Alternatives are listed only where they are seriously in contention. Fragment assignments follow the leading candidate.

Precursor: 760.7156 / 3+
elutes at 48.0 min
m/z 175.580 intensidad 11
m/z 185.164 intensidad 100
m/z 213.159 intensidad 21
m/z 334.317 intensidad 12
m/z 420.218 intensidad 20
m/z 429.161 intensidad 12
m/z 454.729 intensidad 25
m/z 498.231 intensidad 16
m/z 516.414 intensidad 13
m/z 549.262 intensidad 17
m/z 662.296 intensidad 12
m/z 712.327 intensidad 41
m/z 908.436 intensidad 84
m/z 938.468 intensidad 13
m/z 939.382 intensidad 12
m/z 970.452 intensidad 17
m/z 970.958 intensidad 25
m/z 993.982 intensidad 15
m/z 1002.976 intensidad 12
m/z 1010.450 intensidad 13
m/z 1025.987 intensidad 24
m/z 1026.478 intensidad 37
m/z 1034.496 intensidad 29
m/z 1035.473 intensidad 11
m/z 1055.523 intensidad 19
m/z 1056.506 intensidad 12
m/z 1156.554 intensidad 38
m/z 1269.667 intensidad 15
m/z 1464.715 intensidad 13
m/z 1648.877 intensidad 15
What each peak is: y4 at 420.218; y5 +E at 549.262; y6 +Y at 712.327; y8 +PV at 908.436; y8^2 at 454.729; y9 +F at 1055.523; y10 +T at 1156.554; y11 +L at 1269.667; y17^2 at 970.452; y18^2 +Q at 1034.496; b2 +VI at 213.159; y17-CH4SO^2 at 938.468; y18-NH3^2 at 1025.987; a2 at 185.164; y17^2 iso1 at 970.958
Ranking: {"VIQM(ox)DTLGHLTFPVYETSGR": "90%"}
Theoretical neutral mass: 2279.1256 Da | Error: -0.3 ppm | Matched intensity: 69% | Bond coverage: 9 of 19 | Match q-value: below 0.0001 | Protein match: N-terminal acetyltransferase B complex subunit NAA25 homolog (cra-1, Q21986) | Observed mass: 2279.125 Da | Residues whose order the peaks leave open: V1-I2, M4-H9, P13-V14, T17-R20

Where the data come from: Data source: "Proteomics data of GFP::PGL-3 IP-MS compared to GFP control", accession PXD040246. The origin of the sample is Caenorhabditis elegans. Sample details: material: embryos; treatment: heat stress (26 °C); extract: GFP-Trap immunoprecipitation. Protease: trypsin. Instrument: Orbitrap Exploris 480; fragmentation: HCD.